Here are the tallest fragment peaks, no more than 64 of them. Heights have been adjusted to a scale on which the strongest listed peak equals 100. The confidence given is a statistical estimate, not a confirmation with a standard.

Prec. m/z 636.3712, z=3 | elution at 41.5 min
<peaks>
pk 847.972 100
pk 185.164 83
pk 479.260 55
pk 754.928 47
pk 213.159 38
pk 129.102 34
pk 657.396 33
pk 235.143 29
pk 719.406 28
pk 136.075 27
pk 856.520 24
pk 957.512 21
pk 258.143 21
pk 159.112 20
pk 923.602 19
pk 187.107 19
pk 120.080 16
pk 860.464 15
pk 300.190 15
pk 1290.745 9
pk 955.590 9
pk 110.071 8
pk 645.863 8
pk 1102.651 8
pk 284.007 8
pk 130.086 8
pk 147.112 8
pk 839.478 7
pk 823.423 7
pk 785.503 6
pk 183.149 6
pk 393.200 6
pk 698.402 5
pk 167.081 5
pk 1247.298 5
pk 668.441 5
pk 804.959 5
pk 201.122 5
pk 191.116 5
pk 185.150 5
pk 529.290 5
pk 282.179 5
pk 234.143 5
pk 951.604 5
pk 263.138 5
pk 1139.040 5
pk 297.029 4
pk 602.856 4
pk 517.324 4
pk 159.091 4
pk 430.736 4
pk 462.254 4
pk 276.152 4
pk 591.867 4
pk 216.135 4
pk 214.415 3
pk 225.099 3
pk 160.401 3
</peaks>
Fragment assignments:
  147.112 y1 +K
  276.152 y2 +E
  657.396 y6
  856.520 y8 +AK
  955.590 y9 +V
  1102.651 y10 +F
  1290.745 y12 +ST
  645.863 y12++
  719.406 y13++ +F
  754.928 y14++ +A
  847.972 y16++ +SV
  213.159 b2 +LV
  300.190 b3 +S
  129.102 y1-H2O
  130.086 y1-NH3
  258.143 y2-H2O
  839.478 y16-NH3++
  282.179 b3-H2O
  185.164 a2
  159.112 int(VS-CO)
  187.107 int(VS)
  120.080 imm F
Potential peptides:
1) LVSVAFSTFVAKPVGKEK [firm]
Molecular formula: C90H147N21O24
Calculated mass: 1906.0928 Da
Precursor error: -0.5 ppm
Backbone bonds with an ion: 11 of 17
Order not shown by the fragments: L1-V2, S7-T8, A11-K12, P13-K16

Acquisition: Sample origin: Homo sapiens. Peptides were generated by digestion with trypsin. The method of fragmentation was HCD.